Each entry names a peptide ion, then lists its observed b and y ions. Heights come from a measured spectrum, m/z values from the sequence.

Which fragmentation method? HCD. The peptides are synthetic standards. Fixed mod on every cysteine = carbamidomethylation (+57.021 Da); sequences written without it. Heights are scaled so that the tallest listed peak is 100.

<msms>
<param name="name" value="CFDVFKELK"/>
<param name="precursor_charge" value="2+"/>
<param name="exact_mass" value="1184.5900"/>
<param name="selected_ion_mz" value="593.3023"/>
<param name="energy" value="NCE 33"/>
<moz>147.1128 260.1969 308.1064 389.2395 423.1333 513.2869 517.3344 664.4028 763.4713 878.4982 1025.5667</moz>
<I>77 41 31 17 79 15 15 47 29 100 19</I>
<ion>"y(1)" "y(2)" "b(2)" "y(3)" "b(3)" "y(8) 2+" "y(4)" "y(5)" "y(6)" "y(7)" "y(8)"</ion>
</msms>

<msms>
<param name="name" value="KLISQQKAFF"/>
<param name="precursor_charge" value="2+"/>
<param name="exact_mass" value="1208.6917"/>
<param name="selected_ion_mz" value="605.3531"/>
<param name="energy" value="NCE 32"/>
<moz>166.0863 242.1863 313.1547 355.2704 442.3024 449.2794 512.2867 522.8137 570.3610 640.3453 698.4196 768.4039 826.5145 855.4359 897.5516 968.5200 1044.6200 1081.6040</moz>
<I>52 60 100 80 12 72 52 68 24 32 56 12 52 76 72 68 12 24</I>
<ion>"y(1)" "b(2)" "y(2)" "b(3)" "b(4)" "b(8) 2+" "y(4)" "b(9) 2+" "b(5)" "y(5)" "b(6)" "y(6)" "b(7)" "y(7)" "b(8)" "y(8)" "b(9)" "y(9)"</ion>
</msms>

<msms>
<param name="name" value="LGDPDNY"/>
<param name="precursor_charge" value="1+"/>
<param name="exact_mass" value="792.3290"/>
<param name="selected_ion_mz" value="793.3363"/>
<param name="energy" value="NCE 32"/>
<moz>171.1128 286.1397 296.1241 411.1510 498.2195 508.2038 612.2624</moz>
<I>7 49 37 15 31 100 15</I>
<ion>"b(2)" "b(3)" "y(2)" "y(3)" "b(5)" "y(4)" "b(6)"</ion>
</msms>

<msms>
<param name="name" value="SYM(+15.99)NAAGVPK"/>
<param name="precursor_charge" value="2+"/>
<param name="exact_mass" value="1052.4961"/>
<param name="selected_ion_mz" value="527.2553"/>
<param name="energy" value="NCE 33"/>
<moz>147.1128 244.1656 251.1026 343.2340 398.1380 400.2554 402.2076 471.2926 483.7393 512.1810 542.3297 583.2181 656.3726 711.2767 803.4080 810.3451</moz>
<I>22 100 10 3 4 7 4 15 3 2 10 4 20 2 25 1</I>
<ion>"y(1)" "y(2)" "b(2)" "y(3)" "b(3)" "y(4)" "y(8) 2+" "y(5)" "y(9) 2+" "b(4)" "y(6)" "b(5)" "y(7)" "b(7)" "y(8)" "b(8)"</ion>
</msms>

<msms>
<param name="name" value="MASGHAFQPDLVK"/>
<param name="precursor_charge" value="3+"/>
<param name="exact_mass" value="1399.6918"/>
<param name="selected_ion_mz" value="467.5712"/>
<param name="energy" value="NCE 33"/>
<moz>147.1128 203.0849 242.6023 246.1812 278.1208 286.1761 290.1169 351.6550 359.2653 474.2922 527.7877 555.2344 556.2984 571.3450 599.8144 635.3329 702.3028 830.3614 846.4720 917.5091 1042.4410 1054.5680 1111.5895</moz>
<I>87 29 7 43 4 8 2 1 35 10 40 9 14 100 34 59 8 8 43 49 2 3 2</I>
<ion>"y(1)" "b(2)" "b(5) 2+" "y(2)" "b(6) 2+" "y(5) 2+" "b(3)" "b(7) 2+" "y(3)" "y(4)" "y(9) 2+" "b(6)" "y(10) 2+" "y(5)" "y(11) 2+" "y(12) 2+" "b(7)" "b(8)" "y(7)" "y(8)" "b(10)" "y(9)" "y(10)"</ion>
</msms>

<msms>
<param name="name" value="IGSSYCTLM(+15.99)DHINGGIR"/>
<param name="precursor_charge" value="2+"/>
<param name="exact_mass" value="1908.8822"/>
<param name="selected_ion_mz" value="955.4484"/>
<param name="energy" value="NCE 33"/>
<moz>171.1128 175.1190 402.2459 516.2889 571.2928 621.8166 629.3729 701.8319 766.4318 783.3636 826.8796 870.3956 881.4588 898.9064 1028.4941 1141.5782 1242.6260 1394.6079 1402.6566</moz>
<I>13 27 43 80 10 7 53 33 100 13 10 10 67 30 40 13 30 13 13</I>
<ion>"b(2)" "y(1)" "y(4)" "y(5)" "y(10) 2+" "y(11) 2+" "y(6)" "y(12) 2+" "y(7)" "y(13) 2+" "y(14) 2+" "y(15) 2+" "y(8)" "y(16) 2+" "y(9)" "y(10)" "y(11)" "b(12)" "y(12)"</ion>
</msms>

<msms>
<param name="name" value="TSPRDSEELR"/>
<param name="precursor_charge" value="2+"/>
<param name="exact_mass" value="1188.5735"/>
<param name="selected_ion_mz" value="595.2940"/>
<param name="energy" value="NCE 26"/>
<moz>175.1190 189.0870 288.2030 417.2456 442.2408 501.2542 557.2678 633.3203 748.3472 773.3424 902.3850 1015.4691</moz>
<I>21 5 98 10 3 12 19 24 8 15 100 17</I>
<ion>"y(1)" "b(2)" "y(2)" "y(3)" "b(4)" "y(8) 2+" "b(5)" "y(5)" "y(6)" "b(7)" "b(8)" "b(9)"</ion>
</msms>

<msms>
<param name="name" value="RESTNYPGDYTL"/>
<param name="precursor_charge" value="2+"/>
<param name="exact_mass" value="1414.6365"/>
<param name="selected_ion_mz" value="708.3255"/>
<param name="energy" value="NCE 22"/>
<moz>132.1019 233.1496 396.2129 424.6985 474.2307 510.7227 588.2736 592.2543 642.7782 665.3141 751.3369 828.3774 848.3897 905.4112 1020.4381 1183.5015 1284.5491</moz>
<I>3 25 5 1 1 10 9 15 45 74 100 5 1 3 26 34 4</I>
<ion>"y(1)" "y(2)" "y(3)" "b(7) 2+" "b(4)" "b(9) 2+" "b(5)" "b(10) 2+" "b(11) 2+" "y(6)" "b(6)" "y(7)" "b(7)" "b(8)" "b(9)" "b(10)" "b(11)"</ion>
</msms>

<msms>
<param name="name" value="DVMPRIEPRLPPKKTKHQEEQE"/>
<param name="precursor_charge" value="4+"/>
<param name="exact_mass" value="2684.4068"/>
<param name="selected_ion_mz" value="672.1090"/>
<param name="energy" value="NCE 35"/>
<moz>148.0604 215.1026 276.1190 300.1521 547.7924 553.3239 604.3344 615.6708 629.7048 675.3911 718.0773 761.0914 765.4347 804.1057 829.4822 841.4236 846.7918 944.0535</moz>
<I>80 18 12 4 25 14 29 12 10 10 22 35 41 51 8 100 18 8</I>
<ion>"y(1)" "b(2)" "y(2)" "b(5) 2+" "b(9) 2+" "b(14) 3+" "b(10) 2+" "y(15) 3+" "b(16) 3+" "b(17) 3+" "b(18) 3+" "b(19) 3+" "b(13) 2+" "b(20) 3+" "b(14) 2+" "b(7)" "b(21) 3+" "b(16) 2+"</ion>
</msms>

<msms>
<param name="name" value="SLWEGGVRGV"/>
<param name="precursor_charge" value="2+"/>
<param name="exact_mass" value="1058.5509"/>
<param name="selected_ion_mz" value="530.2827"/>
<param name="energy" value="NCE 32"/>
<moz>201.1234 331.2088 387.2027 430.2247 430.2773 487.2987 516.2453 544.3202 673.3628 859.4421</moz>
<I>14 4 6 6 2 12 3 100 85 67</I>
<ion>"b(2)" "y(3)" "b(3)" "y(8) 2+" "y(4)" "y(5)" "b(4)" "y(6)" "y(7)" "y(8)"</ion>
</msms>

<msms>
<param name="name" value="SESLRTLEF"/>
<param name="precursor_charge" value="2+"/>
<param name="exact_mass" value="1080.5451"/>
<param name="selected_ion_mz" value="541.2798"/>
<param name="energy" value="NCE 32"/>
<moz>166.0863 217.0819 295.1288 304.1139 573.2991 665.3617 674.3468 778.4457 787.4308 865.4778 916.4734 994.5204</moz>
<I>43 30 2 5 8 14 11 14 26 100 41 3</I>
<ion>"y(1)" "b(2)" "y(2)" "b(3)" "b(5)" "y(5)" "b(6)" "y(6)" "b(7)" "y(7)" "b(8)" "y(8)"</ion>
</msms>

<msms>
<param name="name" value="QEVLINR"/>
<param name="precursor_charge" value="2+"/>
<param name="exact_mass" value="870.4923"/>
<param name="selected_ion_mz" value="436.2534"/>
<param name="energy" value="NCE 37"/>
<moz>175.1190 258.1085 258.1686 289.1619 357.1768 402.2459 515.3300 614.3984 743.4410</moz>
<I>50 10 1 42 3 85 100 73 14</I>
<ion>"y(1)" "b(2)" "y(4) 2+" "y(2)" "b(3)" "y(3)" "y(4)" "y(5)" "y(6)"</ion>
</msms>